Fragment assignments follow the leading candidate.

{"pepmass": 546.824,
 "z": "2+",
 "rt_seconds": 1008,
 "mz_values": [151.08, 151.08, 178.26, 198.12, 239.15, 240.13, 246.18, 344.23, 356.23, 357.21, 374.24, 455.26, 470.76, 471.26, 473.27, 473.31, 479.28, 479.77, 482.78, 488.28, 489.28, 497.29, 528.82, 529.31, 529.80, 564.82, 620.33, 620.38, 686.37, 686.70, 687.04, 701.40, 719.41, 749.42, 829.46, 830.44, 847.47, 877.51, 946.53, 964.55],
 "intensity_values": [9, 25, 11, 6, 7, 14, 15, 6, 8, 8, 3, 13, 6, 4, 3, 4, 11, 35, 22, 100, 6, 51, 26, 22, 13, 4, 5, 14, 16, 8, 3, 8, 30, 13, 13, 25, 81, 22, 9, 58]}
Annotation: 488.28 is b8++; 847.47 is b7; 964.55 is y8; 479.77 is b8-NH3++; 719.41 is b6; 830.44 is b7-NH3; 482.78 is y8++; 877.51 is y7; 246.18 is y2; 749.42 is y6; 829.46 is b7-H2O; 455.26 is b4-H2O; 479.28 is b8-H2O++; 946.53 is y8-H2O; 356.23 is y3-H2O; 701.40 is b6-H2O; 357.21 is y3-NH3; 344.23 is b3; 198.12 is b2-H2O; 473.31 is y4; 374.24 is y3; 473.27 is b4
Proposed peptide: KSKEFVQKV
Conf.: secure
Bond coverage: 8 of 8 | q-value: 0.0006 | Protein match: Choline-phosphate cytidylyltransferase A (PCYT1A, P49585) | Position in protein: 259-267 | Species: Homo sapiens | Stretches of unproven order: none

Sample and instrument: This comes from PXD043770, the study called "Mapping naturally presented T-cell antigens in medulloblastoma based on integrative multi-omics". The material is from Homo sapiens. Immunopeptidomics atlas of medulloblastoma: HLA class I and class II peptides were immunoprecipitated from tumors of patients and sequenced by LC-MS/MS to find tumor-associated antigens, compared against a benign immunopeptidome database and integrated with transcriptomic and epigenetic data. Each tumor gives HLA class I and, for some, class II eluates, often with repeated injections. Recorded for this sample: material: brain tumor tissue; clinical group: medulloblastoma; extract: HLA class I immunoprecipitation (W6/32). The peptides went into the measurement without being digested by a protease. Run on Orbitrap Fusion Lumos, fragmented with CID.